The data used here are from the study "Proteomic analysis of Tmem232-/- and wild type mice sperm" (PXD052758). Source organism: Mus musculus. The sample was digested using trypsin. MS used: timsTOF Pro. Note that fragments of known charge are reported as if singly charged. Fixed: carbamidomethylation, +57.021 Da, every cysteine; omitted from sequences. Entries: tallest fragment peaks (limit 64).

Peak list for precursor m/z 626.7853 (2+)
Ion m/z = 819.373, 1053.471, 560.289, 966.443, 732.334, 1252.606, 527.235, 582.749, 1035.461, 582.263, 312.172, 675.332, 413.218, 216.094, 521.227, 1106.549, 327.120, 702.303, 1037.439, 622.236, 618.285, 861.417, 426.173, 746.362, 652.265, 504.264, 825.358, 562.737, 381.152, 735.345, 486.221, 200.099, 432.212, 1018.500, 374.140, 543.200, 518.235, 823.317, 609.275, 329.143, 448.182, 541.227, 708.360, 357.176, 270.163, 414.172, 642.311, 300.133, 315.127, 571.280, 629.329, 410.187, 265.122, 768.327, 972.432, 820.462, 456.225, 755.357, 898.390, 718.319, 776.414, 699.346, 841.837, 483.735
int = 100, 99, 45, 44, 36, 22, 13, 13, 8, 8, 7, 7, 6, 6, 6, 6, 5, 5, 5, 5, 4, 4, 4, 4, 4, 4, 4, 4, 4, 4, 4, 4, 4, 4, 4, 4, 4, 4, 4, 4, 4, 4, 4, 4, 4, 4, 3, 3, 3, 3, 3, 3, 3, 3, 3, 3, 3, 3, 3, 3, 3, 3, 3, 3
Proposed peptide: AQSFSGDFTHR
Confidence: high
Modifications: none; Formula: C54H77N17O18; Error: -5.7 ppm; Share of listed intensity explained: 69%; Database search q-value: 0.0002; Species: Mus musculus; Observed mass: 1251.556 Da; Residues whose order the peaks leave open: A1-Q2, H10-R11
What each peak is: 200.099 [b2], 216.094 [internal-QS], 312.172 [y2], 410.187 [y7(2+)], 413.218 [y3], 518.235 [y9-H2O(2+)], 521.227 [b5], 527.235 [y9(2+)], 560.289 [y4], 582.263 [y10-H2O(2+)], 582.749 [y10-NH3(2+)], 618.285 [prec-NH3(2+)], 675.332 [y5], 732.334 [y6], 819.373 [y7], 823.317 [b8-NH3], 966.443 [y8], 1035.461 [y9-H2O], 1053.471 [y9]